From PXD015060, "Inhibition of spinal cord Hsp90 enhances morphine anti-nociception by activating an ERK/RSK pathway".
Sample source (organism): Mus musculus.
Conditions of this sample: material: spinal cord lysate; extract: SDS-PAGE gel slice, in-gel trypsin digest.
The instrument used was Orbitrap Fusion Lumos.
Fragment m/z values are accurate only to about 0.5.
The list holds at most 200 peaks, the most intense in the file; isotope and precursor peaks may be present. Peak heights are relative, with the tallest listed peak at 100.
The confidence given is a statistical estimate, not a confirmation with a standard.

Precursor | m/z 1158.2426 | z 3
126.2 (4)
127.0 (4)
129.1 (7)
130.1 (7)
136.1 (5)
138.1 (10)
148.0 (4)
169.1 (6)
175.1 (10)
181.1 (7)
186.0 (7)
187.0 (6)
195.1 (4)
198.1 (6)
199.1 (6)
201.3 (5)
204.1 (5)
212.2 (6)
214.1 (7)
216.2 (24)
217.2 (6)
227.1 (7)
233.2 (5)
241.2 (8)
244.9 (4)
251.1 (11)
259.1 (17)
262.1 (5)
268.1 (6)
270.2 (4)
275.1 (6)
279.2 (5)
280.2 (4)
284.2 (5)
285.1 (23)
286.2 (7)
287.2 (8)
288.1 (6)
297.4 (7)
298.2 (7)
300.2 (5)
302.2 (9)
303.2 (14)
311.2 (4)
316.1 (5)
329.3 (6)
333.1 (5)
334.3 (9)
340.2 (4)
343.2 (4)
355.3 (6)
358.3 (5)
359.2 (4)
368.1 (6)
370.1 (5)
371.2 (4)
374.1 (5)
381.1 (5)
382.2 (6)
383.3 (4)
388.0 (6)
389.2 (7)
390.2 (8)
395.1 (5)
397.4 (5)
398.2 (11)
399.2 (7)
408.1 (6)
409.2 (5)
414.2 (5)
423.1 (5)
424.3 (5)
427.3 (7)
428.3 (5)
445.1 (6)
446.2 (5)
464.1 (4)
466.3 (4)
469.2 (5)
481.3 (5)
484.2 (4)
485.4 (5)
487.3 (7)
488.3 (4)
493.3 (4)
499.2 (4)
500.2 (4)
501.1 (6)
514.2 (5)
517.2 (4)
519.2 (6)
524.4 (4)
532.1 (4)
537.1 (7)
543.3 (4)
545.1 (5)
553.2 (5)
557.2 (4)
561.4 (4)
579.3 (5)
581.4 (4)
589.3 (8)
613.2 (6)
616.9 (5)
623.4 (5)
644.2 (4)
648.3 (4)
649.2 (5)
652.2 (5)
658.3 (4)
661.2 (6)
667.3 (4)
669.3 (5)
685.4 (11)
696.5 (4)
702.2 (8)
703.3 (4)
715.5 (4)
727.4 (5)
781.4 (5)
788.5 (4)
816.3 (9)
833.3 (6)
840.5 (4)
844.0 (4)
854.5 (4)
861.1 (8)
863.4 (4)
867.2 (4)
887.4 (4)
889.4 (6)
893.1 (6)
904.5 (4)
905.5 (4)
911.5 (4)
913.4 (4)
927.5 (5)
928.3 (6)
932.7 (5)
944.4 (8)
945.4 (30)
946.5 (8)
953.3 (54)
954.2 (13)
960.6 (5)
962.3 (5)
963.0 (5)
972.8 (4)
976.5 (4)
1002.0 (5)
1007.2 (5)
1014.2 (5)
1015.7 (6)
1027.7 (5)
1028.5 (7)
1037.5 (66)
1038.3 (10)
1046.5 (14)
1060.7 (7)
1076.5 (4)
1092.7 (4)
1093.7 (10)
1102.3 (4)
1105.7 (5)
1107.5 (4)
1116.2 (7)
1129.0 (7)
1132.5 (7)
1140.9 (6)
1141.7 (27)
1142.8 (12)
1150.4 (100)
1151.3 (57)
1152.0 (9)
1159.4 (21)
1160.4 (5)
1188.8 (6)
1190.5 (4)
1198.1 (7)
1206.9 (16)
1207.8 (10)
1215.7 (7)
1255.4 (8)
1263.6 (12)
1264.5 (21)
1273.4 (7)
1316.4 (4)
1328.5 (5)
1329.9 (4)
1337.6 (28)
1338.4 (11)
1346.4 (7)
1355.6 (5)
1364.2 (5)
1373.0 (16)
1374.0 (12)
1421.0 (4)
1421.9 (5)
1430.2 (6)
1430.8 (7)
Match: SQSLTNAFNLPEPAPPRPS[+79.9663]LSQDEVKAETIR
ID confidence: 0.60
Also possible: SQSLTNAFNLPEPAPPRPSLS[+79.9663]QDEVKAETIR (prob. 0.40)
The peaks do not settle the modification site.
Observed mass: 3471.706 Da
Peak identities (first sequence): 175.1 (y1), 216.2 (b2), 285.1 (b3-18), 303.2 (b3), 389.2 (y3), 398.2 (b4-18), 589.3 (y5), 685.4 (b7-17), 702.2 (b7), 703.3 (b7 iso1), 816.3 (y7), 945.4 (y8), 1037.5 (y18^2), 1076.5 (b10), 1141.7 (y20-18^2), 1150.4 (y20^2 or y21-98^2), 1206.9 (y22-98^2 or b22^2), 1264.5 (b23^2), 1337.6 (y24-98^2), 1373.0 (y25-98^2)